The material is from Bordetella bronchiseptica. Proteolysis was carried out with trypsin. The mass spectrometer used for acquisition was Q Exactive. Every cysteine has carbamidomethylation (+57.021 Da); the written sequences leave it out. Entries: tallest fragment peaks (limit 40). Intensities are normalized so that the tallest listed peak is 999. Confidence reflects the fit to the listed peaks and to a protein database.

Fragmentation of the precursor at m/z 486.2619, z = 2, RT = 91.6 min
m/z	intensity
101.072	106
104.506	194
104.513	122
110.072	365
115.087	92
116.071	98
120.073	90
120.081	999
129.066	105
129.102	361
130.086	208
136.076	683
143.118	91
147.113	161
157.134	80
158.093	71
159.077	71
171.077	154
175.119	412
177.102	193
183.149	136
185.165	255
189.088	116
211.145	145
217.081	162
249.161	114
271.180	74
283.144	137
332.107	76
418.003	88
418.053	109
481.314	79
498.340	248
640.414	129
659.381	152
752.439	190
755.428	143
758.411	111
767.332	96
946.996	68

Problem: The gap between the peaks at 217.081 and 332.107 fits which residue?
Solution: The residue matching the gap of 115.026 is aspartate (D), residue mass 115.027.

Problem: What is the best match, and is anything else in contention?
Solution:
1. TDDAAPLLR, secure, 99%

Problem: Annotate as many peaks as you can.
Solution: 175.119 y1, 498.340 y4, 640.414 y6, 217.081 b2, 332.107 b3, 158.093 y1-NH3, 271.180 y2-NH3, 481.314 y4-NH3, 189.088 a2

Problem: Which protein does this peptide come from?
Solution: PF08895 domain protein (L490_4768, A0ABR4RF63), residues 17 to 25.

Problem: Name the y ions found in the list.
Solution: y1, y4 and y6.

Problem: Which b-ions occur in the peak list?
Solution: b2 and b3.